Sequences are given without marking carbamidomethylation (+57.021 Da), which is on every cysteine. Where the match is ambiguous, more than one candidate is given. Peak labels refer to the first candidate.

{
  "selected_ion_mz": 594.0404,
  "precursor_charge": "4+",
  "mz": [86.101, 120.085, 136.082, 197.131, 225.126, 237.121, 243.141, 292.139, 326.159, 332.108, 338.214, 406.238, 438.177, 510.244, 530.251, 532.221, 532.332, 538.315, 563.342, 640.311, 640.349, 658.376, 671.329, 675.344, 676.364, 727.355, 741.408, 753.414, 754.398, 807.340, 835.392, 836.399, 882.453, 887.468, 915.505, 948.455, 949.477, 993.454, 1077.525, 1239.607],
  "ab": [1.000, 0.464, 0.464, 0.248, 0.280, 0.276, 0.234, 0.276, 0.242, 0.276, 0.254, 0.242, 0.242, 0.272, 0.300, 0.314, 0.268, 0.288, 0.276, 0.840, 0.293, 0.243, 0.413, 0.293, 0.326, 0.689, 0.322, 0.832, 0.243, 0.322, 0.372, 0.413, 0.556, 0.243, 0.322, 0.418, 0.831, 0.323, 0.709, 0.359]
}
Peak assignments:
m/z 530.251: y8-17^2
m/z 675.344: y5
m/z 727.355: y11^2
m/z 807.340: b7
m/z 835.392: y6
m/z 948.455: y7
Suggested sequence: FSSDELQILTYQLCHTYVR, 0.90
Modified residues: only the fixed ones
Monoisotopic mass: 2372.1471 Da
Bonds covered: 5 of 18
Species: Homo sapiens
Order not shown by the fragments: F1-Q7, L9-Q12, H15-R19

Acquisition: Species: Homo sapiens. Sample conditions: strain: 201B7 induced pluripotent stem cell line (passage 32); material: cell lysate tryptic digest. Protein digestion was performed with trypsin. Run on TripleTOF 5600.